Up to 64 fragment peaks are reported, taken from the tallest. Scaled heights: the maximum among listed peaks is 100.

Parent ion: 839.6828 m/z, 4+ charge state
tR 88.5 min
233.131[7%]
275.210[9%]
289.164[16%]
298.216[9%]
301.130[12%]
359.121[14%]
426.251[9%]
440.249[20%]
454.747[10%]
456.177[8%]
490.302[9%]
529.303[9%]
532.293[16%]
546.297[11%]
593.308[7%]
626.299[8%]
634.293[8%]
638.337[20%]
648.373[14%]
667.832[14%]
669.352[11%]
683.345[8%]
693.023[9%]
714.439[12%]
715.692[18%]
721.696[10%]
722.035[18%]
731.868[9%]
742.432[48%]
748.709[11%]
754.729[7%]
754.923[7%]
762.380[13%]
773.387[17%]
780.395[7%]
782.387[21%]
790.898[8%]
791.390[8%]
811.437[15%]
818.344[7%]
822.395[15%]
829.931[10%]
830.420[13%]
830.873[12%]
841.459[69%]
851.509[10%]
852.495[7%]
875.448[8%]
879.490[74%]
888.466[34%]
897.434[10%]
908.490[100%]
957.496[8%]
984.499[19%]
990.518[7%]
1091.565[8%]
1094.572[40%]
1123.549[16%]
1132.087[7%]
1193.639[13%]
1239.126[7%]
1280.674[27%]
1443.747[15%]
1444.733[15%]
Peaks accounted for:
* 275.210 = y2 +KK
* 490.302 = y4 +SQ
* 648.373 = y6 +SA
* 811.437 = y7 +Y
* 908.490 = y8 +P
* 454.747 = y8^2
* 1094.572 = y9 +W
* 1193.639 = y10 +V
* 1280.674 = y11 +S
* 1443.747 = y12 +Y
* 790.898 = y13^2 +H
* 1239.126 = y21^2
* 532.293 = b4
* 742.432 = b6 +PL
* 879.490 = b7 +H
* 440.249 = b7^2
* 1091.565 = b9 +PD
* 667.832 = b11^2 +QD
* 731.868 = b12^2 +Q
* 782.387 = b13^2 +T
* 888.466 = b15^2 +LV
* 638.337 = b16^3 +H
* 721.696 = b18^3 +YS
* 754.729 = b19^3 +V
* 773.387 = b13-H2O^2
* 829.931 = b14-H2O^2
* 830.420 = b14-NH3^2
* 714.439 = a6
* 301.130 = internal-HY
* 359.121 = internal-DQD
* 456.177 = internal-PDQD
* 634.293 = internal-PYSASQ
* 722.035 = b18^3 13C
Best candidate: FRVEPLHPDQDQTLVHYSVWPYSASQKK, probability 99%
Elemental formula: C154H227N41O44 | Theoretical neutral mass: 3354.6786 Da | Backbone bonds with an ion: 17 of 27 | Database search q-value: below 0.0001 | Precursor neutral mass: 3354.702 Da | Residues the ladder does not order: F1-E4, P5-L6, P8-D9, Q10-D11, L14-V15, S23-A24, S25-Q26

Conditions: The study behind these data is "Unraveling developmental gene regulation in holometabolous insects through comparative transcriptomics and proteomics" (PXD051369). Sampled organism(s): Bombyx mori. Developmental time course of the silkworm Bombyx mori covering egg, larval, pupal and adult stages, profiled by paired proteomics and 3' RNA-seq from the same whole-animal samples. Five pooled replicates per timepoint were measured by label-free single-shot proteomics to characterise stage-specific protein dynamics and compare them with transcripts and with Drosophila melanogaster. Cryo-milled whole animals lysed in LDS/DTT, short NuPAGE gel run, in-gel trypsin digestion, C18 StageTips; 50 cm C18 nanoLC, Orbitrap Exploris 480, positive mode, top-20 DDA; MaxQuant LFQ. Sample conditions: material: whole animal; time: egg, freshly laid (white); stage: egg. Digested with trypsin. Acquired on Orbitrap Exploris 480 with HCD.